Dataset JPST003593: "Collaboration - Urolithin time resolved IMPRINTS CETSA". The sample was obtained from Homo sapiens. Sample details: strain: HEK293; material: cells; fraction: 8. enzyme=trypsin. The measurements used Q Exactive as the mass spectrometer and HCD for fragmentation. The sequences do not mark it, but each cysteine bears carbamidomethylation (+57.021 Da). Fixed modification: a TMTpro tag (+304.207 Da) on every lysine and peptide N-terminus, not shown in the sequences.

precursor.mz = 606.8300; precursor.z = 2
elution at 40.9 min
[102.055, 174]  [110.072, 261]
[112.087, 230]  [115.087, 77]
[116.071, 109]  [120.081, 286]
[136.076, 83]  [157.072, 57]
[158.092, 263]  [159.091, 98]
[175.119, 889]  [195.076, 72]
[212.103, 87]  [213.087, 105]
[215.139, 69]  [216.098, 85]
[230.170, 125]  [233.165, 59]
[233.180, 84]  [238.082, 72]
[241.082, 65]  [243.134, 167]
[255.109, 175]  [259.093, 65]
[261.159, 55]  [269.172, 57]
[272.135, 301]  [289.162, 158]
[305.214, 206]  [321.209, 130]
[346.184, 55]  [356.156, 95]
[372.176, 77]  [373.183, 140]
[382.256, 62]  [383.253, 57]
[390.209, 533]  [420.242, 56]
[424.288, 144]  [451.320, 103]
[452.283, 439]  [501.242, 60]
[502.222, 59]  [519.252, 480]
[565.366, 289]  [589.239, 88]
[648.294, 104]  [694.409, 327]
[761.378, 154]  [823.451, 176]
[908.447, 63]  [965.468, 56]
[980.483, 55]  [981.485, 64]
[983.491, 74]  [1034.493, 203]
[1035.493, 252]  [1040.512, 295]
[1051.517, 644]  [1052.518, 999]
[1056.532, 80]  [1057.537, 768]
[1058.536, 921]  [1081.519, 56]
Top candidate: FLEETNR, probability 99%
Modified residues: only the fixed ones; Molecular formula: C47[13C]7H86N12[15N]2O17; Monoisotopic mass: 1211.6471 Da; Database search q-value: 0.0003; Source protein: Cullin-4B (CUL4B, Q13620); Residues: 389-395; Observed mass: 1211.645 Da; Order not fixed by the main ion series: none
Marked peaks: y1 +R (175.119); y2 +N (289.162); y3 +T (390.209); y4 +E (519.252); y5 +E (648.294); y6 +L (761.378); b1 +F (452.283); b2 +L (565.366); b3 +E (694.409); b4 +E (823.451); y1-NH3 (158.092); y2-NH3 (272.135); y3-NH3 (373.183); y4-H2O (501.242); y4-NH3 (502.222); a1 (424.288); LEE internal (372.176); immonium E (102.055); immonium R-NH3 (112.087); immonium F (120.081); tag ion (305.214)